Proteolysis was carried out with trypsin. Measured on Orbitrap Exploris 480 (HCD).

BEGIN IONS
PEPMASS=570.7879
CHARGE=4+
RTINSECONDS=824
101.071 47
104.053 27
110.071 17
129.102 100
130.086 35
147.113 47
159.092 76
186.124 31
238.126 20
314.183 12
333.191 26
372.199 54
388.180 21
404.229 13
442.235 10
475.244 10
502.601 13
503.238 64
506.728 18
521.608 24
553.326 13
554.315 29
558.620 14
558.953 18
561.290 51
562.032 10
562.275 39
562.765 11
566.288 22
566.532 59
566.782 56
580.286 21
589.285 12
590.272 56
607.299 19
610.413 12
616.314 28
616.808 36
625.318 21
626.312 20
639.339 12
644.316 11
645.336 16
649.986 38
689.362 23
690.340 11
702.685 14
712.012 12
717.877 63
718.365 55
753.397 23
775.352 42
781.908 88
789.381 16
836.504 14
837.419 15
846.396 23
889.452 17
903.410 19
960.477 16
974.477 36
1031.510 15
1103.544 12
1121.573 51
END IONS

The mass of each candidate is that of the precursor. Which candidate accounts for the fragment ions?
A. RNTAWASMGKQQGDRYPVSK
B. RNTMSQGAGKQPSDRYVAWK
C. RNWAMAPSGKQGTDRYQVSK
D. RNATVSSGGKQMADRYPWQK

B
Tally of matched b and y ions: 7 for A, 26 for B, 5 for C and 4 for D.

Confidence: secure, 99%
Explained peaks: 129.102 is y1-18, 781.908 is y14^2+, 159.092 is W immonium, 503.238 is b4, 717.877 is y12^2+, 566.532 is precursor-17^4+, 566.782 is precursor-17^4+ isotope, 590.272 is b5, 372.199 is b3, 1121.573 is y9, 561.290 is y9^2+, 147.113 is y1, 101.071 is Q immonium, 775.352 is b7, 562.275 is a5, 649.986 is b18^3+, 616.808 is y10-17^2+, 974.477 is b18^2+, 130.086 is y1-17, 186.124 is int GK, 616.314 is y10-18^2+, 104.053 is M immonium, 333.191 is y2, 521.608 is y14^3+, 753.397 is y13^2+, 846.396 is b8, 689.362 is y11^2+, 566.288 is precursor-18^4+, 388.180 is b7^2+, 580.286 is b11^2+, 625.318 is y10^2+, 626.312 is b17^3+, 903.410 is b9, 889.452 is y16^2+, 837.419 is y15-17^2+, 1031.510 is b10, 404.229 is y3, 502.601 is y13^3+, 314.183 is int GKQ, 712.012 is b19^3+, 475.244 is a4